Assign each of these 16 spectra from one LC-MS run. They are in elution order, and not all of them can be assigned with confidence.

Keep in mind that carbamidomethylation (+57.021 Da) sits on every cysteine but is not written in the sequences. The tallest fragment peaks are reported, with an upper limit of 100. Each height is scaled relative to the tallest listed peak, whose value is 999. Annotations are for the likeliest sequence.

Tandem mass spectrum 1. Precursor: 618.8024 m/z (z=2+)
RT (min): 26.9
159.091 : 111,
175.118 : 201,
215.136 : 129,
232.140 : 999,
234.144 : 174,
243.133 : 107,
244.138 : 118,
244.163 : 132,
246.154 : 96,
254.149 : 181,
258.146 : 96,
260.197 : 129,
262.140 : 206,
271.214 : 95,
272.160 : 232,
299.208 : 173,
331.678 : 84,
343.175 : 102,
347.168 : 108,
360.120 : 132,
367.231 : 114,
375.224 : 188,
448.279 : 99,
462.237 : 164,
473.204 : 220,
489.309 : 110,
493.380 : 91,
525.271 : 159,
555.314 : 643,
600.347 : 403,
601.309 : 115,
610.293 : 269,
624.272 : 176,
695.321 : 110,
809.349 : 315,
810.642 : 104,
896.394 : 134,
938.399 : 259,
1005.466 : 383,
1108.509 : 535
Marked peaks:
175.118  y1
232.140  y2
347.168  y3
624.272  y5
695.321  y6
809.349  y7
938.399  y8
1108.509  y10
299.208  b3
1005.466  b9
525.271  b5-NH3
271.214  a3
610.293  precursor-NH3++
243.133  internal IE
Top candidate: KGIENANYN[Deamidated]GR
Match probability: 99%
Other possibilities: none close
Mass error: +0.6 ppm; Backbone bonds with an ion: 8 of 10; Order taken from the database: G2-I3, N7-Y8

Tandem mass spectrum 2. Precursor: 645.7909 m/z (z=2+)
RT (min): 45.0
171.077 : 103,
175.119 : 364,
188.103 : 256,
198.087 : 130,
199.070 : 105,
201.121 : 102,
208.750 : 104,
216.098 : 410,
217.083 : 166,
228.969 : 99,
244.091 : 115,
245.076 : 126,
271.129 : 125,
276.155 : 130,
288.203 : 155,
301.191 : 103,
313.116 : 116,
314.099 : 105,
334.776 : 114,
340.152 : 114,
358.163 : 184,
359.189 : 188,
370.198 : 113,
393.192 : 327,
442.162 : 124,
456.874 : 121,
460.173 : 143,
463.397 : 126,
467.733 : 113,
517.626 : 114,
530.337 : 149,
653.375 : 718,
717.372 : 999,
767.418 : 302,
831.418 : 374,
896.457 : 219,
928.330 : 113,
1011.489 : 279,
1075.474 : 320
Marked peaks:
175.119  y1
393.192  y3
717.372  y6
359.189  y6++
831.418  y7
1075.474  y9
216.098  b2
460.173  b4
653.375  y6-CH4SO
767.418  y7-CH4SO
896.457  y8-CH4SO
1011.489  y9-CH4SO
198.087  b2-H2O
199.070  b2-NH3
313.116  b3-H2O
314.099  b3-NH3
442.162  b4-H2O
188.103  a2
217.083  internal TD
244.091  internal EN
245.076  internal DE
Top candidate: NTDENPNIAM[Oxidation]R
Match probability: 99%
Other possibilities: none close
Mass error: +0.2 ppm; Backbone bonds with an ion: 5 of 10; Order taken from the database: N1-T2, D3-E4, P6-I8, A9-M10

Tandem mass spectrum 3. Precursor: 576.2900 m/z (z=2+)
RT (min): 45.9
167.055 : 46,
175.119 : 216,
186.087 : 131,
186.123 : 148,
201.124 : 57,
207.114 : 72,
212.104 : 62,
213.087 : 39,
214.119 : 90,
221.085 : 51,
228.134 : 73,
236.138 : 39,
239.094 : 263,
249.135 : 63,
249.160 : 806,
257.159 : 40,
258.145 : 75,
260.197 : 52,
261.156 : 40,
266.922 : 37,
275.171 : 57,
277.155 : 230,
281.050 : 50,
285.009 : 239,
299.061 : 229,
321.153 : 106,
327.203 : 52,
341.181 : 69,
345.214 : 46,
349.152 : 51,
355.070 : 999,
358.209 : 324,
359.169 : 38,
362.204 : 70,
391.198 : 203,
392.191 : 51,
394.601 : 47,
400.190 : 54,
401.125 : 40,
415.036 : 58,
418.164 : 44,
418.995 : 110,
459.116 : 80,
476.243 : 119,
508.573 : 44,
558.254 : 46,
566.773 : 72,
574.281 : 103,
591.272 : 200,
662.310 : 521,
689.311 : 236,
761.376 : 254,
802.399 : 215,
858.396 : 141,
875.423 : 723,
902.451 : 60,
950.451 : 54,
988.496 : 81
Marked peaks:
275.171  y3
362.204  y4
476.243  y5
591.272  y6
662.310  y7
761.376  y8
875.423  y9
988.496  y10
277.155  b2
391.198  b3
201.124  y2-NH3
257.159  y3-H2O
258.145  y3-NH3
858.396  y9-NH3
249.160  a2
186.123  internal NV-CO
214.119  internal NV
228.134  internal LN
327.203  internal LNV
Top candidate: YLNVADNSGAK
Match probability: 99%
Other possibilities: none close
Mass error: +3.1 ppm; Backbone bonds with an ion: 8 of 10; Order taken from the database: G9-K11

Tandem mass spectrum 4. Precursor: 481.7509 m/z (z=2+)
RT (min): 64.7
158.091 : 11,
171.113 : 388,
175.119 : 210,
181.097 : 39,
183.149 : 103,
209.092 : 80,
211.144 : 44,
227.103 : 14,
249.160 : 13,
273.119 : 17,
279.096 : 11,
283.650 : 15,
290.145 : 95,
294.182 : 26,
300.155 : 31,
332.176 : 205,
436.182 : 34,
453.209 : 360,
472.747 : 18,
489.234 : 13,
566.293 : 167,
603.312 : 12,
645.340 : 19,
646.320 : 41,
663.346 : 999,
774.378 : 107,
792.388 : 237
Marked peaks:
175.119  y1
290.145  y2
453.209  y3
566.293  y4
283.650  y4++
663.346  y5
332.176  y5++
792.388  y6
171.113  b2
300.155  b3
158.091  y1-NH3
273.119  y2-NH3
436.182  y3-NH3
645.340  y5-H2O
646.320  y5-NH3
774.378  y6-H2O
472.747  precursor-H2O++
183.149  internal PI-CO
209.092  internal EP-H2O
211.144  internal PI
227.103  internal EP
279.096  internal YD
489.234  internal PIYD
Top candidate: GIEPIYDR
Match probability: 99%
Other possibilities: none close
Mass error: +0.4 ppm; Backbone bonds with an ion: 6 of 7; Order taken from the database: G1-I2

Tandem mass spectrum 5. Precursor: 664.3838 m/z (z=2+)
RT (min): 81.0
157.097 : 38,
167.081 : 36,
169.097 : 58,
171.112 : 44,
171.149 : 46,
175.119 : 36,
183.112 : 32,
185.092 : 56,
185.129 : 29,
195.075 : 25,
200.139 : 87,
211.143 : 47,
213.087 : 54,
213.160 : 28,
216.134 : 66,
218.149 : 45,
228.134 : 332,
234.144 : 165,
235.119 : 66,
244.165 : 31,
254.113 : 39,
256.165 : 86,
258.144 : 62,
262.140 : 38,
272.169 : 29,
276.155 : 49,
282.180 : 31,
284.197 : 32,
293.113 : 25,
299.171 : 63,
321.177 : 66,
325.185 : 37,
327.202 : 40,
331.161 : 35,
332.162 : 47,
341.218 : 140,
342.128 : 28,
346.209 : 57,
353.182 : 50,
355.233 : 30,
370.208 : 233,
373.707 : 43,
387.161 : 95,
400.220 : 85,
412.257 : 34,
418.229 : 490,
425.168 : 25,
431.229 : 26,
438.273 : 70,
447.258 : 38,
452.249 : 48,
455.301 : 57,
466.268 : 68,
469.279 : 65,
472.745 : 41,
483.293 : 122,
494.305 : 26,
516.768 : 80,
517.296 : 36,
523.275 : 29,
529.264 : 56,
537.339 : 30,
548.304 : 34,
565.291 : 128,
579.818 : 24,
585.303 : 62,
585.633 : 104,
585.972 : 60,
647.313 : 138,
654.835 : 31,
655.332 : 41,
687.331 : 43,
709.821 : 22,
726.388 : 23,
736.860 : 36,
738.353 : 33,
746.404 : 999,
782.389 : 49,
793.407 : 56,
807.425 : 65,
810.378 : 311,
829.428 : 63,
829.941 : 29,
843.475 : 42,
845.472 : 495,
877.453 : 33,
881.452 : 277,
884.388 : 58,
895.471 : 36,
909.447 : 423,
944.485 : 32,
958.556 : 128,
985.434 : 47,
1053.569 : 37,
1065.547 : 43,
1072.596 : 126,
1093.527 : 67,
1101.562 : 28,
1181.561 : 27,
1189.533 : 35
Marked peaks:
218.149  y2
346.209  y4
447.258  y5
548.304  y6
746.404  y8
373.707  y8++
845.472  y9
958.556  y10
1072.596  y11
256.165  b3
370.208  b4
483.293  b5
200.139  y2-H2O
353.182  b4-NH3
466.268  b5-NH3
455.301  a5
299.171  internal AIN
327.202  internal NIV
331.161  internal TTGA
341.218  internal INI
412.257  internal AINI
529.264  internal PTTTGA
Top candidate: AAINIVPTTTGAAK
Match probability: 99%
Other possibilities: none close
Mass error: +1.8 ppm; Backbone bonds with an ion: 8 of 13; Order taken from the database: A1-I3, P7-T8, G11-A12, A13-K14

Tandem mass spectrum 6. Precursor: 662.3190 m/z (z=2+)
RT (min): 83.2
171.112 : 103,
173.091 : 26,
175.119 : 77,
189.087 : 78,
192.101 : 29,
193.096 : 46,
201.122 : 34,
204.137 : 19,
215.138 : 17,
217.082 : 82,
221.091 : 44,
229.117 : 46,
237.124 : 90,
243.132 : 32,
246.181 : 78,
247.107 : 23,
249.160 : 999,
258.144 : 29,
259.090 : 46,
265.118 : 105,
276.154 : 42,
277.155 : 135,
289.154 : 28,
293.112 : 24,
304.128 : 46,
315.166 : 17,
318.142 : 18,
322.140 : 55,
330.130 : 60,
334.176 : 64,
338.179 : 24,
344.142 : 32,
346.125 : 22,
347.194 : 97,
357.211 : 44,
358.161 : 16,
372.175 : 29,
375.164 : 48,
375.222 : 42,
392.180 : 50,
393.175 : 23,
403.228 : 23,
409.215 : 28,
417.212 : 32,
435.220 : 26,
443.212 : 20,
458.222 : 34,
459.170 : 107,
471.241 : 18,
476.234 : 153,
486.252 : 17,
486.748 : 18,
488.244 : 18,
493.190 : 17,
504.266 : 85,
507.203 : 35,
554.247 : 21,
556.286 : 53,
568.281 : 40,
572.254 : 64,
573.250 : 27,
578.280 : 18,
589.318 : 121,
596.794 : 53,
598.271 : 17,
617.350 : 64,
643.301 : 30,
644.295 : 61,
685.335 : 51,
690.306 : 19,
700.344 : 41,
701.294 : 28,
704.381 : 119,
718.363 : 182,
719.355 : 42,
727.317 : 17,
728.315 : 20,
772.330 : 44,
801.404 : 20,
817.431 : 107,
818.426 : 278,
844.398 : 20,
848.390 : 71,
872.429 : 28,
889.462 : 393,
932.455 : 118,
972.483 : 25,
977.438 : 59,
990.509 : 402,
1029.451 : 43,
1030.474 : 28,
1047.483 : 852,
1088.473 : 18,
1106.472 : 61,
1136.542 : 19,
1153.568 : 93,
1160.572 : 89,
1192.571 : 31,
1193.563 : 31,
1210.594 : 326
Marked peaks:
276.154  y2
347.194  y3
476.234  y4
589.318  y5
718.363  y6
817.431  y7
409.215  y7++
932.455  y8
1047.483  y9
1160.572  y10
277.155  b2
392.180  b3
507.203  b4
848.390  b7
977.438  b8
258.144  y2-H2O
458.222  y4-H2O
700.344  y6-H2O
1030.474  b9-H2O
249.160  a2
201.122  internal ID-CO
215.138  internal EI-CO
229.117  internal ID
243.132  internal EI
330.130  internal DDV
344.142  internal IDD
372.175  internal EIE
443.212  internal IDDV
459.170  internal DDVE
471.241  internal VEIE
Top candidate: YIDDVEIEAEK
Match probability: 99%
Other possibilities: none close
Mass error: -0.6 ppm; Backbone bonds with an ion: 9 of 10; Order taken from the database: E10-K11

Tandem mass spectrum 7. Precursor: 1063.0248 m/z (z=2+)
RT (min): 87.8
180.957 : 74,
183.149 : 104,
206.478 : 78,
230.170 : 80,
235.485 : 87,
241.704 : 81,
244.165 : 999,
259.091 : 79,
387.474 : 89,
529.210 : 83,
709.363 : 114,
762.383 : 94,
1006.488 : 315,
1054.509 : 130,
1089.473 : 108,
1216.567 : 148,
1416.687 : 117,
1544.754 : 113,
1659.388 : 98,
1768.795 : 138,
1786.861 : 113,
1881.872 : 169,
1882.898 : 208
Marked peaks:
244.165  y2
1216.567  y11
1416.687  y13
1544.754  y14
1786.861  y18
1006.488  y20++
709.363  b8
1768.795  b18
1881.872  b19
183.149  a2
1054.509  precursor-NH3++
259.091  internal EE
Top candidate: IPQGGGAQTVQSAEEEEGIPK
Match probability: 90%
Other possibilities: none close
Mass error: +0.7 ppm; Backbone bonds with an ion: 7 of 20; Order taken from the database: P2-Q3, G4-A7, T9-V10, Q11-G18, P20-K21

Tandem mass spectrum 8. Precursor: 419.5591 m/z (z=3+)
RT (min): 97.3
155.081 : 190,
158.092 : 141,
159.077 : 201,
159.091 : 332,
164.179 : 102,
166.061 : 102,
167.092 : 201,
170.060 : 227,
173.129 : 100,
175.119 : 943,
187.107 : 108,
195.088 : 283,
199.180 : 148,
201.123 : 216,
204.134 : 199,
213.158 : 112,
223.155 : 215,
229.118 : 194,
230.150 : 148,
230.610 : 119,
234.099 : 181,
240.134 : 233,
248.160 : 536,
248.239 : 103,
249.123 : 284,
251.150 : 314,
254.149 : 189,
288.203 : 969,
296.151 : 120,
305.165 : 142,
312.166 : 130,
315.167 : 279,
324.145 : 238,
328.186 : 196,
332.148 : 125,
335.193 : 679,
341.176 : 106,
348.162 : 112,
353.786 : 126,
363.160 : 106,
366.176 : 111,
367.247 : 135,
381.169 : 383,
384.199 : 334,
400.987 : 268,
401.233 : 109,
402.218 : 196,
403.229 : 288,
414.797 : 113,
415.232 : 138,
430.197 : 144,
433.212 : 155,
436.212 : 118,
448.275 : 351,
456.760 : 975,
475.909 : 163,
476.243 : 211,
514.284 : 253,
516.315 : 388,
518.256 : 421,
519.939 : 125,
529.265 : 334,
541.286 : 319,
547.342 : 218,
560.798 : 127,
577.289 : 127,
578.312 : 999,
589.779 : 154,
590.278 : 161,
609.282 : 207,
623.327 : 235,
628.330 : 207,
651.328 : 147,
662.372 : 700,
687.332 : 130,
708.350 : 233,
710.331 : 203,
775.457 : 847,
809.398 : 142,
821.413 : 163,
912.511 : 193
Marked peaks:
248.160  y2
335.193  y3
448.275  y4
547.342  y5
662.372  y6
775.457  y7
912.511  y8
456.760  y8++
578.312  y10++
159.077  b2
710.331  b6
809.398  b7
230.150  y2-H2O
541.286  y9-NH3++
577.289  b5-H2O
328.186  internal IDV
366.176  internal HID
381.169  internal GWH
159.091  immonium W
Top candidate: TGWHIDVLSTK
Match probability: 99%
Other possibilities: none close
Mass error: -0.5 ppm; Backbone bonds with an ion: 9 of 10; Order taken from the database: T10-K11

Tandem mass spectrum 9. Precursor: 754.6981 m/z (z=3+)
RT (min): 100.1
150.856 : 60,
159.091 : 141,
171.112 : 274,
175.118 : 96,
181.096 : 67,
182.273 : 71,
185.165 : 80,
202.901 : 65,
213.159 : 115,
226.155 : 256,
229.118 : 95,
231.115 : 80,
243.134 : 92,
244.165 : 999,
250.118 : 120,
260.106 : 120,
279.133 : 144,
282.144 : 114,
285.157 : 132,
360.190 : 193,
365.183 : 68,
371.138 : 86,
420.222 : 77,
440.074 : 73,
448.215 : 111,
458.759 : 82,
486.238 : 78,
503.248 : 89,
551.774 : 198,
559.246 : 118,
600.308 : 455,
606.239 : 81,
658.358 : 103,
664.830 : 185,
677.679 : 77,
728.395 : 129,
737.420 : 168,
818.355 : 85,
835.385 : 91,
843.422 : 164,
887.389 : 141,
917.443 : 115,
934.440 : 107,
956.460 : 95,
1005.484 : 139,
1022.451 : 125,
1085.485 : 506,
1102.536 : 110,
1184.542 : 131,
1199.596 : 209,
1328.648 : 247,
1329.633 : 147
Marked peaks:
244.165  y2
728.395  y7
843.422  y8
1328.648  y12
664.830  y12++
171.112  b2
285.157  b3
448.215  b4
835.385  b7
934.440  b8
226.155  y2-H2O
559.246  b5-NH3
818.355  b7-NH3
420.222  a4
486.238  internal PTTW
159.091  immonium W
Top candidate: VANYQCVVPTTWN[Deamidated]GSPKDPK
Match probability: 80%
Other possibilities: another sequence or form, 20%

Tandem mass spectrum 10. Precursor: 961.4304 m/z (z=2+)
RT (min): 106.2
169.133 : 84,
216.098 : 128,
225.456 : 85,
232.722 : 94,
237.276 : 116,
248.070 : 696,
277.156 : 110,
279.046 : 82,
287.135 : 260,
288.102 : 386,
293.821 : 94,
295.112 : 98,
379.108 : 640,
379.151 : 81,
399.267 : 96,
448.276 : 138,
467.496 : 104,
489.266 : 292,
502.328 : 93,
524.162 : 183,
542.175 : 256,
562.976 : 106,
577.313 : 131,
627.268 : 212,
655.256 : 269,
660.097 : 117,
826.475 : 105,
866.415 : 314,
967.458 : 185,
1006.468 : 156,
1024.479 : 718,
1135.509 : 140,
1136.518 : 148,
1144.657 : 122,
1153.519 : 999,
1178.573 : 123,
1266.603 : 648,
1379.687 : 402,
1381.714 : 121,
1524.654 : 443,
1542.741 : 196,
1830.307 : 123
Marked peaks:
448.276  y4
577.313  y5
866.415  y8
967.458  y9
1024.479  y10
1153.519  y11
1266.603  y12
1379.687  y13
1542.741  y14
248.070  b2
379.108  b3
542.175  b4
655.256  b5
1006.468  y10-H2O
1135.509  y11-H2O
524.162  b4-H2O
277.156  internal YL
295.112  internal MY
1136.518  y11-H2O M+1
Top candidate: SCMYLIEGTSSDESTIK picked at isotope +1
Match probability: 99%
Other possibilities: none close
Backbone bonds with an ion: 10 of 16; Order taken from the database: S1-C2, S10-D12, S14-K17

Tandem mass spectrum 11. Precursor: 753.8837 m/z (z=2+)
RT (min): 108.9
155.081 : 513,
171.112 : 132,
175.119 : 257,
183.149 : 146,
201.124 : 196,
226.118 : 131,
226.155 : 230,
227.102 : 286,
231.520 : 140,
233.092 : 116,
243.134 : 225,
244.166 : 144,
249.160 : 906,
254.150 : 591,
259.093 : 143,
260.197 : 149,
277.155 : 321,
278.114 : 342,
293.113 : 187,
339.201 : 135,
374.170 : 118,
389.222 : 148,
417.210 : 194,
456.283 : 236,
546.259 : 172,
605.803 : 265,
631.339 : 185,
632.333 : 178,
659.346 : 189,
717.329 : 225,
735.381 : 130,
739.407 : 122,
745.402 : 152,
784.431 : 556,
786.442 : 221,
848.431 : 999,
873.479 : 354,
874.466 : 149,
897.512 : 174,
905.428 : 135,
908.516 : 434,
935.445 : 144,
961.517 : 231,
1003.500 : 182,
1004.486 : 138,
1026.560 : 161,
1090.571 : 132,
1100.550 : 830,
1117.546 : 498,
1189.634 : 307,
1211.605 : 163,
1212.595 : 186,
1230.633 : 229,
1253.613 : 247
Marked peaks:
175.119  y1
848.431  y7
961.517  y8
1090.571  y9
1253.613  y10
155.081  b2
254.150  b3
417.210  b4
546.259  b5
659.346  b6
784.431  y7-CH4SO
897.512  y8-CH4SO
1026.560  y9-CH4SO
226.155  a3
389.222  a4
Top candidate: PGVYELPM[Oxidation]NTTLR
Match probability: 99%
Other possibilities: none close
Mass error: -1.3 ppm; Backbone bonds with an ion: 6 of 12; Order taken from the database: P1-G2, P7-L12

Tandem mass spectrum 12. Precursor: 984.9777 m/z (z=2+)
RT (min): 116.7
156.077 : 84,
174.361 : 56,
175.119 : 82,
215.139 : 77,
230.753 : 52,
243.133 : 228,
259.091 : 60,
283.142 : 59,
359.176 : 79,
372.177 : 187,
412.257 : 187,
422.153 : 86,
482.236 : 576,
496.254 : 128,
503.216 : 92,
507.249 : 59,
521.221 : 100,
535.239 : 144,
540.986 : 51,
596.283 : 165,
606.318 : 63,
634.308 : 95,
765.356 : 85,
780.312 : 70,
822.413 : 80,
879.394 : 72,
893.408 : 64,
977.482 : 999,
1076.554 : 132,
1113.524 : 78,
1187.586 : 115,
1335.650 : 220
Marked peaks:
156.077  y1
482.236  y5
596.283  y6
977.482  y10
1076.554  y11
1335.650  y13
243.133  b2
372.177  b3
535.239  b4
634.308  b5
765.356  b6
893.408  b7
1187.586  y12-NH3
215.139  a2
606.318  a5
259.091  internal EE
283.142  internal PAN
359.176  internal VMQ
422.153  internal EEY
496.254  internal PANVN
521.221  internal EEYV
Top candidate: IEEYVMQVPANVNPGTAH
Match probability: 99%
Other possibilities: none close
Mass error: -0.1 ppm; Backbone bonds with an ion: 10 of 17; Order taken from the database: I1-E2, P9-V12, P14-A17

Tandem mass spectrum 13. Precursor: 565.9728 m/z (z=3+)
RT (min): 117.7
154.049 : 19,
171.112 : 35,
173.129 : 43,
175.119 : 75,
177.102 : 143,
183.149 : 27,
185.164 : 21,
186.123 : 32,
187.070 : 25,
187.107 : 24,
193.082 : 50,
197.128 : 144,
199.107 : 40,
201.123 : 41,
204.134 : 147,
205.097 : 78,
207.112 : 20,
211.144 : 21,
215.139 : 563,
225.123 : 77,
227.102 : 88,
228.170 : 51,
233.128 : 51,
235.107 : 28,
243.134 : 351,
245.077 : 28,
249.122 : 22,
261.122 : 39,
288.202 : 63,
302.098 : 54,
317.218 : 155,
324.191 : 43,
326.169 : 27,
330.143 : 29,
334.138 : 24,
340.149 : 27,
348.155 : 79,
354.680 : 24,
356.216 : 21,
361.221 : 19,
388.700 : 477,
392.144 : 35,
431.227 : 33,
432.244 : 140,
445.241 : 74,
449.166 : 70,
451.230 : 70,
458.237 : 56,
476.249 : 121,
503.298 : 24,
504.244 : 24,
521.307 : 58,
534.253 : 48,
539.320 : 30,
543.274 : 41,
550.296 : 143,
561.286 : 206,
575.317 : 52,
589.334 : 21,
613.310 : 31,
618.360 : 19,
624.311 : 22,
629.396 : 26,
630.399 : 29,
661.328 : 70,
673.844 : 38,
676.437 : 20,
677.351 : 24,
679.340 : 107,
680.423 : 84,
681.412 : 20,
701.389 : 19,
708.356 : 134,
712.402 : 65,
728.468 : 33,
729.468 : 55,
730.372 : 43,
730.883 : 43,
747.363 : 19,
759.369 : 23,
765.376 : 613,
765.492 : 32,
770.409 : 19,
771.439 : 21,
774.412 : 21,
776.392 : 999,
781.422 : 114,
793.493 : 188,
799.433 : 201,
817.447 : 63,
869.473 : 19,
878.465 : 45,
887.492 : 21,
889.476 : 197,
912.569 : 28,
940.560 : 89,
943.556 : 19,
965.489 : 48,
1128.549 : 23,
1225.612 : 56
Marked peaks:
204.134  y2
317.218  y3
432.244  y4
561.286  y5
708.356  y6
354.680  y6++
765.376  y7
878.465  y8
965.489  y9
1128.549  y10
1225.612  y11
613.310  y11++
677.351  y12++
243.134  b2
817.447  b7
186.123  y2-H2O
187.107  y2-NH3
543.274  y5-H2O
747.363  y7-H2O
431.227  y8-NH3++
774.412  y14-H2O++
225.123  b2-H2O
324.191  b3-H2O
712.402  b6-H2O
799.433  b7-H2O
215.139  a2
330.143  internal PYS-H2O
334.138  internal GFE
348.155  internal PYS
392.144  internal FED
449.166  internal GFED
476.249  internal KPYS
Top candidate: EIVKPYSIGFEDLGK picked at isotope +1
Match probability: 99%
Other possibilities: none close
Backbone bonds with an ion: 12 of 14; Order taken from the database: E1-I2, G14-K15

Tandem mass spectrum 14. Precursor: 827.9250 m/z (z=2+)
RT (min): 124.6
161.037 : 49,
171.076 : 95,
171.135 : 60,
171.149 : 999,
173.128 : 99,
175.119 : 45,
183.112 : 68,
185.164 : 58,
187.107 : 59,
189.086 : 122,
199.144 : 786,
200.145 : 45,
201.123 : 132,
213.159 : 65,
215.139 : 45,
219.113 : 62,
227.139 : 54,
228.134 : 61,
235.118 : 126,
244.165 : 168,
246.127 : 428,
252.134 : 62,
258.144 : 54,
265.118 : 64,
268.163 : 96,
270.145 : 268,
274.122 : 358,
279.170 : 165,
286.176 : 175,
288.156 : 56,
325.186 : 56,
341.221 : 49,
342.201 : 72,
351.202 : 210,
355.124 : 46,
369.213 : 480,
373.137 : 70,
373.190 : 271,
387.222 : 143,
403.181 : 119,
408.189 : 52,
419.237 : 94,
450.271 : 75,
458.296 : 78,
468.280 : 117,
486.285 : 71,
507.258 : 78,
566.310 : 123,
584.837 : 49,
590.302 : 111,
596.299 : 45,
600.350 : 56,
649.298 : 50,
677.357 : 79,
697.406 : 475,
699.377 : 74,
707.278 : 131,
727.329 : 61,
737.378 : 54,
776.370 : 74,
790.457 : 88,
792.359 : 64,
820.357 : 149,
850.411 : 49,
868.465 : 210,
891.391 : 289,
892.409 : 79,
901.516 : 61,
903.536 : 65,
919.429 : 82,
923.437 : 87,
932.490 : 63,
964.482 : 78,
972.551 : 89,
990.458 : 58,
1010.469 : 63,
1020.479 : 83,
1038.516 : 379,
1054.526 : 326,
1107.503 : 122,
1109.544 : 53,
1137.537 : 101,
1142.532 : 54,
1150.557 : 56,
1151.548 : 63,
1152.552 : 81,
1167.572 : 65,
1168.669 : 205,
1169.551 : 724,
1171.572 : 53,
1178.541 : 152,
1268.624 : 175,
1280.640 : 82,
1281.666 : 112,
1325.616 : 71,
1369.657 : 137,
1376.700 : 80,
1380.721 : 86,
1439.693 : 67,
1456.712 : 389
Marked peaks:
408.189  y3
507.258  y4
677.357  y6
1038.516  y9
1167.572  y10
1280.640  y11
274.122  b2
373.190  b3
1150.557  y10-NH3
246.127  a2
Top candidate: CIVLEPTYGLVCTK picked at isotope +2
Match probability: 75%
Other possibilities: another sequence or form, 25%

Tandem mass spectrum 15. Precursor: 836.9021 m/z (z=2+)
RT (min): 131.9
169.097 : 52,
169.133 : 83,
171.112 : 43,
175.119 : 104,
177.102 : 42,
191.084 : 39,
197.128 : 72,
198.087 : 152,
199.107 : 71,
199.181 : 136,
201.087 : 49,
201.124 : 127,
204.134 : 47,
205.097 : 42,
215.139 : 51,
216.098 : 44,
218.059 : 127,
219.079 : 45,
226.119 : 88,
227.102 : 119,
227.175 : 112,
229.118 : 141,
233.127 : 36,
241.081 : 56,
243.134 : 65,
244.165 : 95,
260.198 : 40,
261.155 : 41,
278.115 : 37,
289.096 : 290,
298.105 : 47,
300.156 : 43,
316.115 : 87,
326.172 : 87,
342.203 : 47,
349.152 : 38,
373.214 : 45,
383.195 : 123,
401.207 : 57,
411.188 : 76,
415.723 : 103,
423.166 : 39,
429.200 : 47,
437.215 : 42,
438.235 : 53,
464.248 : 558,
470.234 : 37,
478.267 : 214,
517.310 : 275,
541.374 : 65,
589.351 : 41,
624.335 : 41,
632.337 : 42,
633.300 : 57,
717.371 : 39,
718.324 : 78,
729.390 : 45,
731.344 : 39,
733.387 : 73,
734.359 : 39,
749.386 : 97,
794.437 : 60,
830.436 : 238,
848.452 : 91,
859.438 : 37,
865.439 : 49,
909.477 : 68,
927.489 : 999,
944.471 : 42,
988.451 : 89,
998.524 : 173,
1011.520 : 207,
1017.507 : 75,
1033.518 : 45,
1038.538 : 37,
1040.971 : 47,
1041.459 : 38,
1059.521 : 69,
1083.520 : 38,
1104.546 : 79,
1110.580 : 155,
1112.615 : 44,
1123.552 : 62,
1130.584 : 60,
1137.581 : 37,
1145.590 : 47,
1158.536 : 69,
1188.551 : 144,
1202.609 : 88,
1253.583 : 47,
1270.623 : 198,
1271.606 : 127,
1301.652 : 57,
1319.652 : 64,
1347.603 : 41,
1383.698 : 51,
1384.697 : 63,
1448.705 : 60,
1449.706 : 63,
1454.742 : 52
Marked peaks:
260.198  y2
589.351  y5
749.386  y6
848.452  y7
1011.520  y8
1110.580  y9
1270.623  y10
1383.698  y11
1454.742  y12
218.059  b2
289.096  b3
830.436  y7-H2O
415.723  y7-H2O++
1253.583  y10-NH3
1384.697  y11 M+1
Top candidate: GCALCVYVCSELLK picked at isotope +1
Match probability: 99%
Other possibilities: none close
Backbone bonds with an ion: 9 of 13; Order taken from the database: G1-C2, S10-L12, L13-K14

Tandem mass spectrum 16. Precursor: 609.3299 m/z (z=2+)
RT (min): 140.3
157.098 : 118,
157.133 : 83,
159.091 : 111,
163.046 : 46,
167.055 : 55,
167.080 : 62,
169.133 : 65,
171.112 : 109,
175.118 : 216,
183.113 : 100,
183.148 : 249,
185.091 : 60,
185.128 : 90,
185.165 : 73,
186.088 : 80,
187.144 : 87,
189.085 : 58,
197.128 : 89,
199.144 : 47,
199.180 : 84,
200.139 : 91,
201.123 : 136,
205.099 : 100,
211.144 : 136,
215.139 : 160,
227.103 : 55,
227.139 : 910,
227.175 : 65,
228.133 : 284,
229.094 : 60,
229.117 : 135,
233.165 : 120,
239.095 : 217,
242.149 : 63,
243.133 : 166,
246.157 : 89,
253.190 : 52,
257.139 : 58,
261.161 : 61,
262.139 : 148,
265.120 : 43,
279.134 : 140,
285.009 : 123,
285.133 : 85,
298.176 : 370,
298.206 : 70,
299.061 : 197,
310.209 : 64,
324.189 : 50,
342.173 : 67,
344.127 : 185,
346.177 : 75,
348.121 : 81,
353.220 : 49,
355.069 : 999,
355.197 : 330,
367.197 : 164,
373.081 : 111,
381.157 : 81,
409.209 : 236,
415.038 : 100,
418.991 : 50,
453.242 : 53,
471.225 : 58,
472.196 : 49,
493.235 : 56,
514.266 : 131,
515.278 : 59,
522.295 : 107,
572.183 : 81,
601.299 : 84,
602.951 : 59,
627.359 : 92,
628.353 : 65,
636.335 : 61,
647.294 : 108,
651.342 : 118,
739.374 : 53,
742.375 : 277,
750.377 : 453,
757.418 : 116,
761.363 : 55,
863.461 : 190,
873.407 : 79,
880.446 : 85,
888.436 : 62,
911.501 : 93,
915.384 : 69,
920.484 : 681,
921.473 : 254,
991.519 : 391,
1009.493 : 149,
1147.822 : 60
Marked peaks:
262.139  y2
409.209  y3
522.295  y4
636.335  y5
750.377  y6
863.461  y7
920.484  y8
991.519  y9
227.139  b2
298.176  b3
355.197  b4
199.144  a2
228.133  internal VAG
242.149  internal AGI
Top candidate: [Formyl]-VVAGINNLFDK
Match probability: 85%
Other possibilities: another sequence or form, 15%
Mass error: +0.0 ppm; Backbone bonds with an ion: 8 of 10; Order taken from the database: V1-V2, D10-K11

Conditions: This one is from Aquifex aeolicus. Sample details: strain: VF5; material: cells; medium: SME mineral medium with thiosulfate under H2/CO2; time: late exponential phase; extract: total protein extract (5% SDS), S-Trap digestion. Cleavage enzyme: trypsin. Run on Q Exactive, fragmented with HCD.